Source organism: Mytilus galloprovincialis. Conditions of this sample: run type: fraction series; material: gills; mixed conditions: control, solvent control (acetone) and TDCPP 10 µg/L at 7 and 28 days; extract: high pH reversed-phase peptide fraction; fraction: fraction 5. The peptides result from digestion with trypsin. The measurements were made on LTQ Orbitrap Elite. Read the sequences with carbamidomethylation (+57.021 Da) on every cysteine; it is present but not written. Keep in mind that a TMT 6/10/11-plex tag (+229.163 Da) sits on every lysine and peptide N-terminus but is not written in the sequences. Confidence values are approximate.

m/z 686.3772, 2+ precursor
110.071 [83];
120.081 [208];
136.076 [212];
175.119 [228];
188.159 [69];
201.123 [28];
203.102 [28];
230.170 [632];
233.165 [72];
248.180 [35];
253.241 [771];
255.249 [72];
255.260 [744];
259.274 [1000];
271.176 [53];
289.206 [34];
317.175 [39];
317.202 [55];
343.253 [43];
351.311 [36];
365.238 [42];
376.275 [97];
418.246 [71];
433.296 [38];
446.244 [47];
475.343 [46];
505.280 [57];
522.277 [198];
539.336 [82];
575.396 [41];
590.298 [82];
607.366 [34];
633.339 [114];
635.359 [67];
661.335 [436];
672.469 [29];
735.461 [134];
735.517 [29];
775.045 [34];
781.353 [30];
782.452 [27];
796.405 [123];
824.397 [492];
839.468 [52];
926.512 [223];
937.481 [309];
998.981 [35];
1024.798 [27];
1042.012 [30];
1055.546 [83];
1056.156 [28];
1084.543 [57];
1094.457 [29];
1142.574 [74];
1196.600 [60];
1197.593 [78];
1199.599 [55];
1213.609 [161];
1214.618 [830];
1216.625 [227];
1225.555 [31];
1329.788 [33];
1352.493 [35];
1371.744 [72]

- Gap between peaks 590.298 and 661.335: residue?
  Delta = 71.037; match: alanine (A) (residue mass 71.037).

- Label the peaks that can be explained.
  120.081 (imm(F)), 136.076 (imm(Y)), 175.119 (y1), 230.170 (tag ion), 271.176 (y2-NH3), 289.206 (a1), 317.202 (b1), 418.246 (a2), 446.244 (b2), 505.280 (a3), 590.298 (b4), 633.339 (a5), 661.335 (b5), 782.452 (y6), 796.405 (a6), 824.397 (b6), 839.468 (y7), 926.512 (y8), 937.481 (b7), 1055.546 (y9), 1084.543 (b8), 1371.744 (precursor)

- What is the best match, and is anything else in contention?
  SESGAYLFIR (confidence 0.99)